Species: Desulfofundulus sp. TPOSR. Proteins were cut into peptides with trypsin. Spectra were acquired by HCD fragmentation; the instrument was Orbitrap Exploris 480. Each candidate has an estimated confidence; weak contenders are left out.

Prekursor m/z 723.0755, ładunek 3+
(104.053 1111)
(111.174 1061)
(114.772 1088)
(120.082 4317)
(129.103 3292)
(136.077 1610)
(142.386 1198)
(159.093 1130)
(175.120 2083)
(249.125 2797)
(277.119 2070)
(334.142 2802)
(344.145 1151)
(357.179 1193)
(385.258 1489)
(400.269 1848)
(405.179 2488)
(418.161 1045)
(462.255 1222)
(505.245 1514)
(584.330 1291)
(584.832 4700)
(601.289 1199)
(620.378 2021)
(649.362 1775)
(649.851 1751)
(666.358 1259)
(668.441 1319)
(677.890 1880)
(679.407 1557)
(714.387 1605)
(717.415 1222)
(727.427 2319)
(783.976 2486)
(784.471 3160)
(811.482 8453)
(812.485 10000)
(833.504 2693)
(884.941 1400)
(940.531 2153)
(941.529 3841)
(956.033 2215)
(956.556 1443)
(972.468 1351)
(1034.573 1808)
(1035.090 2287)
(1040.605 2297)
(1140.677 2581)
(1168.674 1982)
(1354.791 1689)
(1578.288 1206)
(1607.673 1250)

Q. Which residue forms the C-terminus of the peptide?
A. R, arginine.

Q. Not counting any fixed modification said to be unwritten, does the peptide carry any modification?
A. No, nothing to report.

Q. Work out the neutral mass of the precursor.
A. 2166.205 Da, the result of (m/z minus 1.00728) times 3.

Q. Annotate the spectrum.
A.
y1	175.12
y3	385.26
y6	668.44
y11	1140.68
y12++	620.38
y13	1354.79
y13++	677.89
y14++	727.43
y15++	783.98
y16++	833.50
y20++	1034.57
b6	601.29
a2	129.10
DEV internal	344.15
y15++ isotope	784.47

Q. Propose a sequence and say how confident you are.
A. VGTDEVLVDVGAKSEGIIPLR
ID confidence: 99%

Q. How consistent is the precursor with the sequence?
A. The calculated value is m/z 723.0705, and the resulting error is +6.9 ppm.

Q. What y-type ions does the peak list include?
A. y1, y3, y6, y11, y12, y13, y14, y15, y16 and y20.

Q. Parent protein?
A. 4-hydroxy-3-methylbut-2-enyl diphosphate reductase (ispH, A0A1M6HHQ0, Desulfofundulus thermosubterraneus), residues 355 to 375.